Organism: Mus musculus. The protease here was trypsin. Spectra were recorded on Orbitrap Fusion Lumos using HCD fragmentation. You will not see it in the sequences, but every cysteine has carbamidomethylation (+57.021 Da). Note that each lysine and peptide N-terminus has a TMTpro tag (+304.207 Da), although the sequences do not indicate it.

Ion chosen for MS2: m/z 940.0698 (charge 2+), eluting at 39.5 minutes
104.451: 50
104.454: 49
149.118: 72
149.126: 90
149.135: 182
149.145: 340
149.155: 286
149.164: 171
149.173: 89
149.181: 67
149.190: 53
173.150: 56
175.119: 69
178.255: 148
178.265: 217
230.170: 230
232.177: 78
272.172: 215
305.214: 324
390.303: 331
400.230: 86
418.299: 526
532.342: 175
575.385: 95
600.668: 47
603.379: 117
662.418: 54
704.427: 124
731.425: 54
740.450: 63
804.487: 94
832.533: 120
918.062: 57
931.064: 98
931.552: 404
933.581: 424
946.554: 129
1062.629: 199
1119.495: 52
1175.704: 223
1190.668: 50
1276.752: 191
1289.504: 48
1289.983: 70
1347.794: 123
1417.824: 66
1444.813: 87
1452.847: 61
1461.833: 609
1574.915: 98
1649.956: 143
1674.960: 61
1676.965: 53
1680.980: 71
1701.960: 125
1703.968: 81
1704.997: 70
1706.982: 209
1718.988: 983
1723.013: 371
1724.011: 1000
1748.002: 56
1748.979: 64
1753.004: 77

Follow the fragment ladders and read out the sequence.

With a charge of 2+, the precursor at m/z 940.0698 amounts to 1878.125 Da as a neutral molecule.

y series (read from the C-terminus; start 19.018, water plus a proton):
y1 175.119: +156.101 = R
y2 272.172: +97.053 = P
y3 400.230: +128.058 = Q
y4 832.533: +432.303 = K(+304.21)
y5 933.581: +101.048 = T
y6 1062.629: +129.048 = E
y7 1175.704: +113.075 = L/I
y8 1276.752: +101.048 = T
y9 1347.794: +71.042 = A
y10 1461.833: +114.039 = N
MH+ - last y ion: 417.30 = L/I with the terminal +304.21

b series from the N-terminal end, starting value H+ (1.007):
b1 418.299: +417.292 = L/I with the terminal +304.21
b2 532.342: +114.043 = N
b3 603.379: +71.037 = A
b4 704.427: +101.048 = T
b6 946.554: +242.127 = a mass that would fit E + L/I

Answer: the peptide is INATLETKQPR, with calculated mass 1878.118 Da. The ladders do not distinguish L from I.

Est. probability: 99%
Explained peaks:
1461.833  y10
418.299  b1
933.581  y5
931.552  precursor-17^2+
390.303  a1
305.214  whole tag
1175.704  y7
272.172  y2
1062.629  y6
1276.752  y8
532.342  b2
946.554  b6
704.427  b4
1347.794  y9
832.533  y4
603.379  b3
931.064  precursor-18^2+
575.385  a3
804.487  b9^2+
1444.813  y10-17
400.230  y3
175.119  y1
740.450  b8^2+
662.418  internal-TKQ
731.425  y10^2+